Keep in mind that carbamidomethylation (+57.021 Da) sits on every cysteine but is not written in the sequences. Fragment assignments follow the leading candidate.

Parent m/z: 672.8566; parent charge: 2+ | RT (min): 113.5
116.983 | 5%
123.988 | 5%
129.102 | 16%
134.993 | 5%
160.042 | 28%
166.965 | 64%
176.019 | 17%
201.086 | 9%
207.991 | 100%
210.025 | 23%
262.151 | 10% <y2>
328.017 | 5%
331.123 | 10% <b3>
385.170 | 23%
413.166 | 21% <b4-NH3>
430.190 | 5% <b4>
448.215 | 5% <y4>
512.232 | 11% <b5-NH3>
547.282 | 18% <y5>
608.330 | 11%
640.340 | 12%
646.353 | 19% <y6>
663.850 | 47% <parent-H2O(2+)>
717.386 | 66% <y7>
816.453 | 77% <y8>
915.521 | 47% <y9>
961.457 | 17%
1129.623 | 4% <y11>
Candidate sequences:
- QSDVVVAVVGESR, probability 99%
Modified residues: none | Calculated mass: 1343.7045 Da | Backbone bonds with an ion: 9 of 12 | Protein: Periplasmic beta-glucosidase (bglX, Q88N13) | Protein's organism: Pseudomonas putida | Order taken from the database: Q1-S2, G10-E11, S12-R13

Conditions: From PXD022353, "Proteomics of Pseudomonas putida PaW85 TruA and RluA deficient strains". Material from Pseudomonas putida KT2440 was analysed. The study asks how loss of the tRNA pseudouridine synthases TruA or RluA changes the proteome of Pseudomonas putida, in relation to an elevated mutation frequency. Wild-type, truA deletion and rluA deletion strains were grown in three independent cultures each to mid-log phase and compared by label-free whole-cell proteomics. Recorded for this sample: strain: PaW85 (KT2440 isogenic); material: whole cells; genotype: rluA deletion; medium: M9 glucose + casamino acids; time: mid-log phase. Digested with trypsin. The spectra were recorded on LTQ Orbitrap XL.